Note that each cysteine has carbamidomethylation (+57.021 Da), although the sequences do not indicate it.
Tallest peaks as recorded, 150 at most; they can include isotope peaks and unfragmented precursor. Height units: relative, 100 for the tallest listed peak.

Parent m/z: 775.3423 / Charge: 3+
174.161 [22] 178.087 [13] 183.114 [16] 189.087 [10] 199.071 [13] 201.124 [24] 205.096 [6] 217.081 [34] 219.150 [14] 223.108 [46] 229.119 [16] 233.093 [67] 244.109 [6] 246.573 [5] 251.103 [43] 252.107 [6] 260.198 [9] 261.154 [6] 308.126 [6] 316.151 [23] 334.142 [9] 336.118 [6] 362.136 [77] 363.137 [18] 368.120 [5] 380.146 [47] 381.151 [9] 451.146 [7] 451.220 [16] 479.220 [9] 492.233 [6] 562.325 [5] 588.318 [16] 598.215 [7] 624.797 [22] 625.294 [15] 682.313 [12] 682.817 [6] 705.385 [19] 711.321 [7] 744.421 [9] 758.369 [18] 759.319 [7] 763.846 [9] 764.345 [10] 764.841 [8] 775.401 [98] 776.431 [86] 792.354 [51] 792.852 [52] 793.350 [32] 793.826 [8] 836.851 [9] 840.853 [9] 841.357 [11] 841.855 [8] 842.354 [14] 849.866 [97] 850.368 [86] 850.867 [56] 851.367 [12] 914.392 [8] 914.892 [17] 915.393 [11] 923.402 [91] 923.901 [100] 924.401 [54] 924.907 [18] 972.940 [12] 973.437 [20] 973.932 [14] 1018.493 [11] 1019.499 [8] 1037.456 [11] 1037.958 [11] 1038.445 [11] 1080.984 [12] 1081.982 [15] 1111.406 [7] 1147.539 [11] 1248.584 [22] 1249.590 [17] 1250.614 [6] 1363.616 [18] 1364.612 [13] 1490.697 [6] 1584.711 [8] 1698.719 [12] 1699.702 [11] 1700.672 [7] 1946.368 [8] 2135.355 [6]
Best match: YSEVFN(+0.98)GYDTECNRPCAIK - confident, 99%
Mods: deamidation on N6; Chemical formula: C99H146N26O35S2; Theoretical neutral mass: 2322.9885 Da; Precursor mass error: +7.1 ppm; Explained intensity: 76%; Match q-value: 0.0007; Stretches of unproven order: C12-N13, P15-A17, I18-K19
Fragment ions: 923.901 [y15++ isotope]; 849.866 [y14++]; 923.402 [y15++]; 850.368 [y14++ isotope]; 362.136 [b3-H2O]; 233.093 [b2-H2O]; 850.867 [y14++ 2nd isotope]; 924.401 [y15++ 2nd isotope]; 792.852 [y13++ isotope]; 792.354 [y13++]; 380.146 [b3]; 223.108 [a2]; 251.103 [b2]; 217.081 [SE internal]; 793.350 [y13++ 2nd isotope]; 201.124 [EV-CO internal]; 316.151 [SEV internal]; 1248.584 [y10]; 624.797 [y10++]; 973.437 [y16++ isotope]; 363.137 [b3-H2O isotope]; 1363.616 [y11]; 924.907 [y15++ 3rd isotope]; 1249.590 [y10 isotope]; 914.892 [y15-NH3++]; 229.119 [EV internal]; 588.318 [y5]; 451.220 [a4]; 625.294 [y10++ isotope]; 842.354 [y14-NH3++ 2nd isotope]; 973.932 [y16++ 2nd isotope]; 199.071 [SE-H2O internal]; 1364.612 [y11 isotope]; 1080.984 [y18++]; 1698.719 [y14]; 851.367 [y14++ 3rd isotope]; 682.313 [y11++]; 972.940 [y16++]; 1037.958 [y17++ isotope]; 1147.539 [y9]; 915.393 [y15-NH3++ isotope]; 1037.456 [y17++]; 1018.493 [y8]; 841.357 [y14-NH3++]; 189.087 [SE-CO internal]; 764.345 [y12++ isotope]; 763.846 [y12++]; 479.220 [b4]; 744.421 [y6]; 260.198 [y2]; 840.853 [y14-H2O++]; 381.151 [b3 isotope]; 841.855 [y14-NH3++ isotope]; 914.392 [y15-H2O++]; 1019.499 [y8 isotope]; 764.841 [y12++ 2nd isotope]; 451.146 [N(+0.98)GYD internal]; 682.817 [y11++ isotope]; 252.107 [b2 isotope]; 336.118 [N(+0.98)GY internal]

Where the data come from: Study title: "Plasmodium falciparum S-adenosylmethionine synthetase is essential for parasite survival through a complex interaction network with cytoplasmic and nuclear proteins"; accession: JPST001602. Sample details: organism: Plasmodium falciparum; strain: NF54; extract: streptavidin pull-down of biotinylated proteins; method: nanoLC-MS/MS Orbitrap Exploris 480 DDA positive mode. Protease: trypsin. Peptides were fragmented with HCD.